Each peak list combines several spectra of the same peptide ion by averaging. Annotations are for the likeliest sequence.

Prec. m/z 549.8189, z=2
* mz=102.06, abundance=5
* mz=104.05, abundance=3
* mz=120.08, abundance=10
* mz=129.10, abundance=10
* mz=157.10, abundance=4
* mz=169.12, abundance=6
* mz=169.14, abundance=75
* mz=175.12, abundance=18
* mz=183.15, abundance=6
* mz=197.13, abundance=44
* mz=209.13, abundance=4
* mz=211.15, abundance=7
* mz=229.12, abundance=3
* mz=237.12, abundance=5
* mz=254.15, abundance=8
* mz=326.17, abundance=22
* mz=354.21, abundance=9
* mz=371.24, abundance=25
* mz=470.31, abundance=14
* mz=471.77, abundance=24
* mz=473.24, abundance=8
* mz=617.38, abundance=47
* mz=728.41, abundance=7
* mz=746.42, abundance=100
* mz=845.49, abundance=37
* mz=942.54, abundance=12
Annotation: 175.12 y1+ +R | 371.24 y3+ +PV | 470.31 y4+ +V | 617.38 y5+ +F | 746.42 y6+ +E | 845.49 y7+ +V | 942.54 y8+ +P | 471.77 y8++ | 157.10 b1+ +[Carbamyl]-L | 254.15 b2+ +P | 354.21 y3-NH3+ | 129.10 a1+ | 169.14 int PV-CO | 197.13 int PV | 229.12 int VE | 326.17 int PVE | 473.24 int PVEF | 102.06 immonium E | 120.08 immonium F
Best match: [Carbamyl]-LPVEFVPVR (prob. 0.99)
Modified residues: carbamylation on the N-terminus
Matched intensity: 93%
Backbone bonds with an ion: 7 of 8
Taxon: Escherichia coli
Order not fixed by the main ion series: P7-V8

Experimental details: Organism: Escherichia coli. Fragmentation type: HCD.